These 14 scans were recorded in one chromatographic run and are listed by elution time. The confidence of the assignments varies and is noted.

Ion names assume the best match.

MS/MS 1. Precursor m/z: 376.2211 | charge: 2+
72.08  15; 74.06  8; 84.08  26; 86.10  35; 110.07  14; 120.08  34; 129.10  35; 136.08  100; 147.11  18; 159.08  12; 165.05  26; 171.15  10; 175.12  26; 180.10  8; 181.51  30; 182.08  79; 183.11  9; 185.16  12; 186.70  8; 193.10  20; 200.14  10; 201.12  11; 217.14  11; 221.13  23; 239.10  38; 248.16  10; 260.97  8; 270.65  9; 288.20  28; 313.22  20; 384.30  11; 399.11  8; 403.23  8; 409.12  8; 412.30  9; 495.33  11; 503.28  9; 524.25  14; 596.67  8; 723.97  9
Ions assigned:
72.08	immonium V
74.06	immonium T
84.08	immonium K-NH3
86.10	immonium L/I
136.08	immonium Y
159.08	internal TG
182.08	y(1)
183.11	b(2)-NH3
200.14	b(2)
201.12	internal VT
239.10	y(2)
313.22	b(3)
384.30	a(4)
412.30	b(4)
495.33	b(5)-H2O
Top candidate: KALVTGY
Probability: 98%
Formula: C35H58N8O10 | Explained intensity: 50% | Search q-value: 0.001 | Protein's organism: Homo sapiens | Specificity: one end was not made by the enzyme

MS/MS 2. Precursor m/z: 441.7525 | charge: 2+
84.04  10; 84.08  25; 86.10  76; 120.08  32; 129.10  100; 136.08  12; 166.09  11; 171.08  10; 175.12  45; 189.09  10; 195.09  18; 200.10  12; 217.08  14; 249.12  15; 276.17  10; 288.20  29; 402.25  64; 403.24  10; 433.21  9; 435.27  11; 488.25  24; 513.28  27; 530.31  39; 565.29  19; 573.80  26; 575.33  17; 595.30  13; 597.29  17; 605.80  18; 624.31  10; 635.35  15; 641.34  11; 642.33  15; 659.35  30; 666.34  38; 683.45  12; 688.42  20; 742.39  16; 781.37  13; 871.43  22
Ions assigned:
86.10	immonium L/I
175.12	y(1)
195.09	b(2)
288.20	y(2)
575.33	y(5)
595.30	b(6)
688.42	y(6)
Top candidate: GHLMGVLR
Probability: 95%
Formula: C38H67N13O9S | Explained intensity: 24% | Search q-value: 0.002 | Protein's organism: Homo sapiens | Specificity: one end was not made by the enzyme

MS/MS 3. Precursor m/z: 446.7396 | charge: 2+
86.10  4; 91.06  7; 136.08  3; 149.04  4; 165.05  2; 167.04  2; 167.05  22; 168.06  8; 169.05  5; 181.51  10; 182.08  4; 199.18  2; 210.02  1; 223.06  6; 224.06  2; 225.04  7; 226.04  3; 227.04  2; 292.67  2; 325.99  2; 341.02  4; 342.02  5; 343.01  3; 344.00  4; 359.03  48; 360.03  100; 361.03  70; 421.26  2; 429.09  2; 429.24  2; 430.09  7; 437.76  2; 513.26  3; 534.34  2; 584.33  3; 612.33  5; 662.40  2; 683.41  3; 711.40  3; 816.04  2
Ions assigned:
136.08	immonium Y
182.08	y(1)
513.26	b(4)
584.33	a(5)
612.33	b(5)
683.41	a(6)
711.40	b(6)
Top candidate: VRPC(+57.02)VVY
Probability: 50%

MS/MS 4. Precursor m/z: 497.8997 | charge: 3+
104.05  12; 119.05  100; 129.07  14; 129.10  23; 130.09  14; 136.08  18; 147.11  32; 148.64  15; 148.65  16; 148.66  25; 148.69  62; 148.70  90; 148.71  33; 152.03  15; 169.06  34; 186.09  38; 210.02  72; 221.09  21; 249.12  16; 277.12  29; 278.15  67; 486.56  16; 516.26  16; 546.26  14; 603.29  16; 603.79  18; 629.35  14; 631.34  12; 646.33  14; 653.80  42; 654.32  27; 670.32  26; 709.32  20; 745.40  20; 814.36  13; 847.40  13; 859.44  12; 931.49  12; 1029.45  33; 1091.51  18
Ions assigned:
104.05	immonium M
129.10	y(1)-H2O
130.09	y(1)-NH3
147.11	y(1)
169.06	b(2)-NH3
186.09	b(2)
278.15	y(2)
546.26	y(8)++
603.29	y(9)++
603.79	y(9)++ M+1
646.33	y(5)
653.80	y(10)++
709.32	y(11)-NH3++
745.40	y(6)
931.49	y(7)
1091.51	y(8)
Top candidate: GQTNC(+57.02)WVRPDMK
Probability: 99%
Formula: C62H98N20O19S2 | Explained intensity: 36% | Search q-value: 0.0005 | Protein's organism: Homo sapiens | Specificity: one end was not made by the enzyme

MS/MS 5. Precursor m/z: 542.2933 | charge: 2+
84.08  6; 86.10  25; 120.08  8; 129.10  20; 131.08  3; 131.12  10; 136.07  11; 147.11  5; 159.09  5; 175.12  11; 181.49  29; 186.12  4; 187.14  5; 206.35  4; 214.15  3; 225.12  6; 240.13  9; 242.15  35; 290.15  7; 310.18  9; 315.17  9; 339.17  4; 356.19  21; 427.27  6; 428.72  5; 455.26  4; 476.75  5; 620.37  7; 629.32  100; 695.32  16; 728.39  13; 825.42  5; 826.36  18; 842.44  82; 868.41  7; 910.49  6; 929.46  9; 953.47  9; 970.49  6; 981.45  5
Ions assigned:
86.10	immonium L/I
175.12	y(1)
214.15	a(2)
225.12	b(2)-NH3
242.15	b(2)
290.15	y(2)
315.17	y(5)++
339.17	b(3)-NH3
356.19	b(3)
427.27	a(4)
455.26	b(4)
476.75	y(8)-H2O++
629.32	y(5)
728.39	y(6)
842.44	y(7)
953.47	y(8)-NH3
970.49	y(8)
Top candidate: IQNVPLEDR
Probability: 99%
Formula: C46H78N14O16 | Explained intensity: 63% | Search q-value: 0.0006 | Protein's organism: Homo sapiens | Specificity: one end was not made by the enzyme

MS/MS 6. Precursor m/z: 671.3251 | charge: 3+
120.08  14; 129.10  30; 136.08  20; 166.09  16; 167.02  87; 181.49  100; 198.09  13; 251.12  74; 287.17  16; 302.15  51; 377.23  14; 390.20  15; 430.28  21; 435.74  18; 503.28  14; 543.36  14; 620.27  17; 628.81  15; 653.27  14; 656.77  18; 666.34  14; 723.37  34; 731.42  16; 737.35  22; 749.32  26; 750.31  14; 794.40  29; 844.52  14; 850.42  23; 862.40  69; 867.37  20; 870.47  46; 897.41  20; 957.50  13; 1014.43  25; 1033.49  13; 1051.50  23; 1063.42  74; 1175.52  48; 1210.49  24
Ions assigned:
120.08	immonium F
136.08	immonium Y
166.09	y(1)
287.17	b(3)
620.27	y(5)
737.35	b(7)
749.32	y(6)
850.42	b(8)
862.40	y(7)
1033.49	b(10)-H2O
1051.50	b(10)
Top candidate: AKSEGTYLNSVIESHTEF
Probability: 90%
Formula: C88H134N22O32 | Explained intensity: 23% | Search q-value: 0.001 | Protein's organism: Homo sapiens | Specificity: one end was not made by the enzyme

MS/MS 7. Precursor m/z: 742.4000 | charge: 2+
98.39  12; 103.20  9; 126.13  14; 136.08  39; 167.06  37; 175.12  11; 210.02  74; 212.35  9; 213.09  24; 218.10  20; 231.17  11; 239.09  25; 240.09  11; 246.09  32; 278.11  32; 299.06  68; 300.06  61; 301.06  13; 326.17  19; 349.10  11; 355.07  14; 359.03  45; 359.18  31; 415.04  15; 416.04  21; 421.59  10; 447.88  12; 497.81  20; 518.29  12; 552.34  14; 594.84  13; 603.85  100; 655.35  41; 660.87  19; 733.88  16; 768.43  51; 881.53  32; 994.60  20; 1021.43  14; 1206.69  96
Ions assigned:
136.08	immonium Y
175.12	y(1)
213.09	internal PD
278.11	b(2)
326.17	internal PDL
497.81	y(8)++
518.29	y(4)
552.34	internal PDLLL
594.84	y(10)-H2O++
603.85	y(10)++
655.35	y(5)
660.87	y(11)++
733.88	precursor-NH3++
768.43	y(6)
881.53	y(7)
994.60	y(8)
1206.69	y(10)
Top candidate: YNPDLLLHTLER
Probability: 99%
Formula: C67H106N18O20 | Explained intensity: 50% | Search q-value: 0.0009 | Protein's organism: Homo sapiens | Specificity: one end was not made by the enzyme

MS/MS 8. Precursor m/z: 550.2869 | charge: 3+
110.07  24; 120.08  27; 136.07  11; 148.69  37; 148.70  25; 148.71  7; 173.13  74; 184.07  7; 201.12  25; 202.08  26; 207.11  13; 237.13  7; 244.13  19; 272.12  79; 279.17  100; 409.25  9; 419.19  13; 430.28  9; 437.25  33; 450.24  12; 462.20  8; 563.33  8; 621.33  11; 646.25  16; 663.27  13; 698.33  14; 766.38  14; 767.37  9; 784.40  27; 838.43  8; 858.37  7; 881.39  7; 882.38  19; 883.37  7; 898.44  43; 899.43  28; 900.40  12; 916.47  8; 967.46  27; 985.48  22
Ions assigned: -
Top candidate: unknown

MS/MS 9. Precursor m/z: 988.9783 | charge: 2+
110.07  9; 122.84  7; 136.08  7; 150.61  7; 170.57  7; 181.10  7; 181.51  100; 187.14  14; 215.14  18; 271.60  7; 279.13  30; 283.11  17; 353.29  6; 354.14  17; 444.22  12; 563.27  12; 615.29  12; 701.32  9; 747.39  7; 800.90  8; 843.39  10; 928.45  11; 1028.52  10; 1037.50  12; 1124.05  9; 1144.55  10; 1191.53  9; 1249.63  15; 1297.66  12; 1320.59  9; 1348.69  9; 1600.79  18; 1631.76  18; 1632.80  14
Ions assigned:
187.14	a(2)
215.14	b(2)
563.27	y(4)
747.39	y(6)
1191.53	y(9)
1320.59	y(10)
1631.76	y(13)
Top candidate: TIMPTLEEWEALC(+57.02)QQK
Probability: 90%
Formula: C86H137N21O28S2 | Explained intensity: 18% | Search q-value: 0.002 | Protein's organism: Homo sapiens | Specificity: one end was not made by the enzyme

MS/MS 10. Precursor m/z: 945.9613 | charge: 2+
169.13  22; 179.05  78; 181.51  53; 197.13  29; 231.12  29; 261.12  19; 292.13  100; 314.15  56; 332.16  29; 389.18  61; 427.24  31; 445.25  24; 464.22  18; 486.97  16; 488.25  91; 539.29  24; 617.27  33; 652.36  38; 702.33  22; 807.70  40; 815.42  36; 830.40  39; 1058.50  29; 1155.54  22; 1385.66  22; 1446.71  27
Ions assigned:
169.13	internal PV-CO
179.05	y(1)
197.13	internal PV
231.12	b(2)
261.12	internal PY
292.13	y(2)
314.15	b(3)-H2O
332.16	b(3)
389.18	internal PYQ
427.24	b(4)-H2O
445.25	b(4)
488.25	y(4)
617.27	internal PYQPM
815.42	b(7)-H2O
830.40	y(8)
1058.50	y(10)
1385.66	b(13)-H2O
Top candidate: VMTIPYQPMPASSPVIC(+57.02)
Probability: 99%
Formula: C84H135N19O24S3 | Explained intensity: 74% | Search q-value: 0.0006 | Protein's organism: Homo sapiens | Specificity: one end was not made by the enzyme

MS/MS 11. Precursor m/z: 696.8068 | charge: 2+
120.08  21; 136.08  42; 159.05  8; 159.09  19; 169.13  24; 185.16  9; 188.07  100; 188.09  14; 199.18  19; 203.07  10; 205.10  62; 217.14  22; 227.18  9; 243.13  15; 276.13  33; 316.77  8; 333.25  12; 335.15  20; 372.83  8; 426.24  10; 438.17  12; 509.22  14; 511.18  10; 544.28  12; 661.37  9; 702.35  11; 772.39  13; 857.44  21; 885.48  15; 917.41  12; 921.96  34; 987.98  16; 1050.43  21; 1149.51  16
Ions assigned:
120.08	immonium F
159.09	immonium W
203.07	a(2)
205.10	y(1)
276.13	y(2)
426.24	internal PSLQ
511.18	b(5)-H2O
917.41	b(8)
Top candidate: DDNPSLQFEAAW
Probability: 85%
Formula: C62H85N15O22 | Explained intensity: 26% | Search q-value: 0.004 | Specificity: one end was not made by the enzyme

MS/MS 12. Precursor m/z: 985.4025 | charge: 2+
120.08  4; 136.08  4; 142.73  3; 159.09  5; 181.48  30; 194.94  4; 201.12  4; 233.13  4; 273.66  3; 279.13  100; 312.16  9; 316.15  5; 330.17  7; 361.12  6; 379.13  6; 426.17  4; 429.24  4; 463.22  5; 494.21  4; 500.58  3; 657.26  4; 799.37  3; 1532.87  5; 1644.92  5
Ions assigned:
120.08	immonium F
136.08	immonium Y
159.09	immonium W
201.12	b(2)
279.13	y(2)
312.16	b(3)-H2O
316.15	internal SEV
330.17	b(3)
379.13	internal SGSM(+15.99)
426.17	y(3)
429.24	b(4)
463.22	internal SEVF
657.26	y(6)
Top candidate: ISEVFDC(+57.02)WFESGSM(+15.99)PY
Probability: 90%
Formula: C89H120N18O29S2 | Explained intensity: 70% | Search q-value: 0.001 | Protein's organism: Homo sapiens | Specificity: one end was not made by the enzyme

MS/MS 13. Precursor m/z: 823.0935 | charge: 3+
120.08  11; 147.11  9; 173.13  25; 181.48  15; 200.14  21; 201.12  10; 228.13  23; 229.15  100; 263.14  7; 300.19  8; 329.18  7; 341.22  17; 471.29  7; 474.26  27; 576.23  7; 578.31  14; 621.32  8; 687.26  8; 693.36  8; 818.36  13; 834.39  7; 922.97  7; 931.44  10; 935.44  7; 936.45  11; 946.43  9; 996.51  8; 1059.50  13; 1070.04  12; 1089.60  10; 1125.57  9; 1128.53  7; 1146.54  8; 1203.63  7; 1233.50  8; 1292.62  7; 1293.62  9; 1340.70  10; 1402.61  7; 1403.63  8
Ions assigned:
120.08	immonium F
147.11	y(1)
173.13	a(2)
201.12	b(2)
329.18	b(3)
471.29	y(4)
834.39	b(7)-NH3
922.97	y(15)++
996.51	y(16)++
1070.04	y(17)++
1089.60	y(9)
1125.57	y(18)-NH3++
1203.63	y(10)
1340.70	y(11)
Top candidate: SLQFFLDIYHNVLYENPNLK
Probability: 90%
Formula: C117H171N27O32 | Explained intensity: 27% | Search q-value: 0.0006 | Protein's organism: Homo sapiens | Specificity: one end was not made by the enzyme

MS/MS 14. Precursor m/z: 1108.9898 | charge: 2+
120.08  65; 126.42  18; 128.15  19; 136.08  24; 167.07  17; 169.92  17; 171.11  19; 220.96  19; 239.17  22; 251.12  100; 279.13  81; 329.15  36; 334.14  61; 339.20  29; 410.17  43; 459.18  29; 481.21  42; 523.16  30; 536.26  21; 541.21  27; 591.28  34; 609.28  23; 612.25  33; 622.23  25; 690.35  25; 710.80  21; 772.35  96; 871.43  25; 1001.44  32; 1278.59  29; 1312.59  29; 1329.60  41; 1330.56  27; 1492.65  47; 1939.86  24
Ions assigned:
120.08	immonium F
136.08	immonium Y
251.12	a(2)
329.15	y(2)
334.14	internal FDA
410.17	internal FFD
459.18	internal DEDV
481.21	internal FFDA
541.21	b(4)
612.25	b(5)
772.35	y(6)
871.43	y(7)
1329.60	y(11)
1492.65	y(12)
Top candidate: MFFDALYDEDVVKEDAFY
Probability: 90%
Formula: C104H141N19O33S | Explained intensity: 54% | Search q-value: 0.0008 | Protein's organism: Homo sapiens | Specificity: one end was not made by the enzyme

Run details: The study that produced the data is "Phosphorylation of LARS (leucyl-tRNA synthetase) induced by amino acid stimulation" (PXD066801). The sample was obtained from Homo sapiens. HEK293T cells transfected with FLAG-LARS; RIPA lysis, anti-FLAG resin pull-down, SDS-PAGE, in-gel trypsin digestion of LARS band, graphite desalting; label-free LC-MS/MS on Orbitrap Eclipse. Proteins were proteolysed with trypsin. Acquisition instrument: Orbitrap Eclipse.